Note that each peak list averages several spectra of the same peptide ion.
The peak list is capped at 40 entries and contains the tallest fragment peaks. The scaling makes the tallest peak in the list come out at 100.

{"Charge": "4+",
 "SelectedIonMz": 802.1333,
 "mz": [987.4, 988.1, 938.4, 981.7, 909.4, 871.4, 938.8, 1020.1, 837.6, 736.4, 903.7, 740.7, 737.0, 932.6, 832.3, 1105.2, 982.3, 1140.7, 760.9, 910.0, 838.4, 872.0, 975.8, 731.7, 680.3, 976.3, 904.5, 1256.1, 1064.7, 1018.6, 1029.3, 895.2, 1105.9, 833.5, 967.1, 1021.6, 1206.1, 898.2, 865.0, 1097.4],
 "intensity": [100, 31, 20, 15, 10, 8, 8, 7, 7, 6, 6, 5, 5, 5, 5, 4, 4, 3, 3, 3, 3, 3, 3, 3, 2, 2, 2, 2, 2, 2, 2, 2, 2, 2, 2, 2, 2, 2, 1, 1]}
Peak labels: y25+++ at 871.4 | b8-NH3 or y26+++ at 909.4 | y27+++ at 938.4 | y28+++ at 987.4 | y10 at 1018.6 | y21++ at 1105.2 | y22++ at 1140.7
Ranked matches:
- FVFSNTTEAGISYHAGDKFDDAPAVSYPAK, probability 90%
Matched intensity: 50%
Source protein: Altronate oxidoreductase (uxaB, P0A6L7)
Residues: 116-145
Order taken from the database: F1-V2, S4-N5, T6-E8, G10-D20, D21-K30

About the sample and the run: In terms of species, the sample is from Escherichia coli. Fragmentation = CID. The fragment scans are low resolution (about ±0.5 m/z).